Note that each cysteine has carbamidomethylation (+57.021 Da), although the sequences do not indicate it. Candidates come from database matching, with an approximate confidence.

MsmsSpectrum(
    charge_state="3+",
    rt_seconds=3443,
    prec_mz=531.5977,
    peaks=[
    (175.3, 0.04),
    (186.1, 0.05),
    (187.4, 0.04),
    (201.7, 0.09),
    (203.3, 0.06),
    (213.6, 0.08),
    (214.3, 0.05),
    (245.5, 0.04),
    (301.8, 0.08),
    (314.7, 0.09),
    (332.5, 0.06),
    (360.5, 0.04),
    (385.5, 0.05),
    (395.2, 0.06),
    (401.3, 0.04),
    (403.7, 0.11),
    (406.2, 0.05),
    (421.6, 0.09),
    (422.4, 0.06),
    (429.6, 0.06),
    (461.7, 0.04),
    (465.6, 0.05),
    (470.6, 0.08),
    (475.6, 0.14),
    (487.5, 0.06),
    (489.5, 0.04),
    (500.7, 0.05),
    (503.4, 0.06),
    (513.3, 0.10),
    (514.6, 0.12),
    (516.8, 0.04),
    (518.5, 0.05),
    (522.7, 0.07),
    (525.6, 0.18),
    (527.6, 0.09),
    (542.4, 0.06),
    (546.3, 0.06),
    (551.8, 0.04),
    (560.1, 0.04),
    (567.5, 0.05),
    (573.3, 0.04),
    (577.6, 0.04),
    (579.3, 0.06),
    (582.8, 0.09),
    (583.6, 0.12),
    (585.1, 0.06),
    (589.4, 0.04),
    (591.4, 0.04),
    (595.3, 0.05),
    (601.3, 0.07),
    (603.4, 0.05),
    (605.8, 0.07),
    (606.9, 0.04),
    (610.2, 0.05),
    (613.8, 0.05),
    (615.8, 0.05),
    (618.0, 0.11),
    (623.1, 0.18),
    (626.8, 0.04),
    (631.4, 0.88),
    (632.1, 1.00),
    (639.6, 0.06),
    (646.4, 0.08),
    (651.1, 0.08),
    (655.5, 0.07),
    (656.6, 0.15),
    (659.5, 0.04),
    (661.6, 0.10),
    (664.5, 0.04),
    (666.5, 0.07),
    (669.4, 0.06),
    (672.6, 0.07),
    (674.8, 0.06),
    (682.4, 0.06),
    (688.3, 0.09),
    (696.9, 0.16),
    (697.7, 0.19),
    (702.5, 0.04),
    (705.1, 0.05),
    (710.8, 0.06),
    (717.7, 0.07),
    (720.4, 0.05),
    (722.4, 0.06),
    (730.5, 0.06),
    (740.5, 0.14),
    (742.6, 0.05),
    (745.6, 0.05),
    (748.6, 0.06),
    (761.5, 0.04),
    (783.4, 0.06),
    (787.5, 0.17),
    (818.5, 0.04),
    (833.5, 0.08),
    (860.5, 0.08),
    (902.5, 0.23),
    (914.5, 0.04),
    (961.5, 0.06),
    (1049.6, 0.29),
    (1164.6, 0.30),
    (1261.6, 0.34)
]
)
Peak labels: 301.8 = y8³⁺, 403.7 = b7²⁺, 421.6 = y11³⁺, 542.4 = y5, 582.8 = b10²⁺ or y10²⁺, 631.4 = y11²⁺, 656.6 = y6, 688.3 = y12-NH3²⁺ or y12-H2O²⁺, 696.9 = y12²⁺, 740.5 = y13²⁺, 787.5 = y7, 902.5 = y8, 1049.6 = y9, 1164.6 = b10 or y10, 1261.6 = y11
Rank 1: ISMPDFDMNLKGPK, 99%
PTMs: none | Molecular formula: C70H113N17O21S2 | Error: -1.6 ppm | Intensity explained: 33% | Protein match: Neuroblast differentiation-associated protein AHNAK (AHNAK, A0ABM5F573) | Measured neutral mass: 1591.771 Da

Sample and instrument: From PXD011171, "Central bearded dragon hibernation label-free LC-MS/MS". The sample was sourced from Pogona vitticeps. Protein digestion was performed with trypsin. The data come from Orbitrap Fusion Lumos. Expect fragment mass errors of up to 0.5 m/z.